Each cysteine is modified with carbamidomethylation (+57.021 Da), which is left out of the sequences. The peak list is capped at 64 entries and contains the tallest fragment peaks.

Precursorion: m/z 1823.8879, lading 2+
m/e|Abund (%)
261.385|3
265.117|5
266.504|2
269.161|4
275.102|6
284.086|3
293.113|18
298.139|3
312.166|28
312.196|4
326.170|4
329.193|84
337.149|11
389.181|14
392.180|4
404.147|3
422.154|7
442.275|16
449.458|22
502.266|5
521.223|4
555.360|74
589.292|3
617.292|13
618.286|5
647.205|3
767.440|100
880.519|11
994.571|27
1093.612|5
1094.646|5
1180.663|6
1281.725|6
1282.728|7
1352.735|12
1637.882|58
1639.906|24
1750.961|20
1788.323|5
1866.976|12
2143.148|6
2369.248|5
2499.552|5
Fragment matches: 329.19 y3+ | 442.28 y4+ | 555.36 y5+ | 767.44 y7+ | 880.52 y8+ | 994.57 y9+ | 1180.66 y11+ | 1281.73 y12+ | 1352.74 y13+ | 1637.88 y16+ | 1750.96 y17+ | 392.18 b3+ | 521.22 b4+ | 312.17 y3-NH3+ | 265.12 int EY-CO | 275.10 int EY-H2O | 293.11 int EY | 326.17 int DLP | 389.18 int PQY | 404.15 int EYE-H2O | 422.15 int EYE | 502.27 int PQYL | 617.29 int PQYLD | 1282.73 y12+ isotope
Top hit: VEYELSEEGDEPQYLDLPSTATSVNIPDLLPGR
Confidence in the match: 90%
Other candidates: none
PTMs: none
Molecular formula: C160H248N38O59
Calculated monoisotopic mass: 3645.7574 Da
Bond coverage: 13 of 32
Source protein: Fibronectin (FN1, P02751)
Residues: 752-784
Protein's organism: Homo sapiens
Observed mass: 3645.761 Da
Stretches of unproven order: V1-Y3, L5-D16, P18-T20, S23-V24, P27-D28, P31-R33

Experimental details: Organism of origin: Homo sapiens. The sample: health: Merkel cell carcinoma; material: extracellular vesicles (exosomes) from cell culture; strain: MCC26. Proteolysis: trypsin. Spectra were acquired by HCD fragmentation.